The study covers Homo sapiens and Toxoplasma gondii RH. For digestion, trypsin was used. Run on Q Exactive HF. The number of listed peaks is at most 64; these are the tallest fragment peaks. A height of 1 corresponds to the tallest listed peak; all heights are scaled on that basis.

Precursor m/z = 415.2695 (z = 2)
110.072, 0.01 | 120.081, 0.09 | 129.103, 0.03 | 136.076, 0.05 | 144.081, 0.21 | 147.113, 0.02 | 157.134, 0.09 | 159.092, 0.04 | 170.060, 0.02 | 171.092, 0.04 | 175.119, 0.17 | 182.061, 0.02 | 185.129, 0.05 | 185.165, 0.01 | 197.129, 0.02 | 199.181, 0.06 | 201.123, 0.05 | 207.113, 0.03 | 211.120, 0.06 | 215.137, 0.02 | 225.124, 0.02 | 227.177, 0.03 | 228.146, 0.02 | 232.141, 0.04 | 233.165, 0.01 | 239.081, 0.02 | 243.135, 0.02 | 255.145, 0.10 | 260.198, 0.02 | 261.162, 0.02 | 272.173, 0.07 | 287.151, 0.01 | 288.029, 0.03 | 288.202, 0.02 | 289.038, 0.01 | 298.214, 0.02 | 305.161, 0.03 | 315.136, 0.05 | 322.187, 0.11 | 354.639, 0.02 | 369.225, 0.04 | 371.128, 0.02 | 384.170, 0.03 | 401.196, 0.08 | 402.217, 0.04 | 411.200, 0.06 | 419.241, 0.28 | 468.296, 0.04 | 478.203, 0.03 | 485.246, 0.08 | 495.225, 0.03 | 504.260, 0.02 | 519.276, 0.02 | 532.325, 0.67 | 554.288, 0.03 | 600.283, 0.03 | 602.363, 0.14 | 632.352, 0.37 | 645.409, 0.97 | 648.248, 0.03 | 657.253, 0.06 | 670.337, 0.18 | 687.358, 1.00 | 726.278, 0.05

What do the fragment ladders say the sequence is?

The precursor ion (m/z 415.2695, charge 2+) has a neutral mass of 828.524 Da.

For the y series, read from the C-terminus and start from water plus a proton (19.018):
y1 175.119: +156.101 = R
y2 272.173: +97.054 = P
y3 419.241: +147.068 = F
y4 532.325: +113.084 = L/I
y5 645.409: +113.084 = L/I
Remaining mass between the last y ion and MH+: 184.12 = a gap consistent with A + L/I

Here is the b series, read from the N-terminus and starting from a proton (1.007):
b2 185.129: +184.122 = a gap consistent with A + L/I
b3 298.214: +113.085 = L/I

Together the steps give [gap 184.122]LLFPR, with each open stretch written as its mass. Read L as L or I.

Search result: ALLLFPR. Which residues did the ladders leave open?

AL accounts for the 184.122 gap (calc. 184.121).
Its calculated mass is 828.522 Da, and the precursor gives 828.524.

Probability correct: 0.95
Peak assignments:
mz,ion
175.119,y_1
272.173,y_2
419.241,y_3
532.325,y_4
645.409,y_5
185.129,b_2
298.214,b_3
255.145,y_2-NH3
402.217,y_3-NH3
157.134,a_2
199.181,int LL-CO
227.177,int LL
233.165,int LF-CO
261.162,int LF
120.081,imm. F